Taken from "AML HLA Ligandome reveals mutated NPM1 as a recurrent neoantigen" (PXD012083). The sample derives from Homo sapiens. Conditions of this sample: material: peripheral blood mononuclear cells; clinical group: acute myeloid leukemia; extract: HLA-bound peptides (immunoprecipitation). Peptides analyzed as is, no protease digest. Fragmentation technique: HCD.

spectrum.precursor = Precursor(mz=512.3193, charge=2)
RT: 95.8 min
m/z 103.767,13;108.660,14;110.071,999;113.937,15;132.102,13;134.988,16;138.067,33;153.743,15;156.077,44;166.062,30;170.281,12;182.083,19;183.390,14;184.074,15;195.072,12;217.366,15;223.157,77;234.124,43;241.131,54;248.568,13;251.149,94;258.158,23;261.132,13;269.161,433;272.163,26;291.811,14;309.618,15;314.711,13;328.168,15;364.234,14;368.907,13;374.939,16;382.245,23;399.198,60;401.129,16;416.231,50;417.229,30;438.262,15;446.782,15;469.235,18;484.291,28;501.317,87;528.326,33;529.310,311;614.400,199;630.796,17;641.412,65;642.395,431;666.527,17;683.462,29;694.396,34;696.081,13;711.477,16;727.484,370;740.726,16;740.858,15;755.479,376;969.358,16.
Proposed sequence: TRSAIILHL
Confidence: 0.99
Mass error: +0.4 ppm; Share of listed intensity explained: 80%; Source protein: Serine/threonine-protein kinase PLK1 (PLK1, P53350); Protein positions: 517-525
Annotation:
  110.071 H immonium
  269.161 y2
  642.395 b6
  755.479 b7
  727.484 a7
  529.310 b5
  614.400 a6
  251.149 y2-H2O
  501.317 a5
  399.198 b4-NH3
  241.131 b2-NH3
  416.231 b4
  272.163 internal-SAI
  258.158 b2
  382.245 y3
  438.262 b8-NH3²⁺
  364.234 y3-H2O
  132.102 y1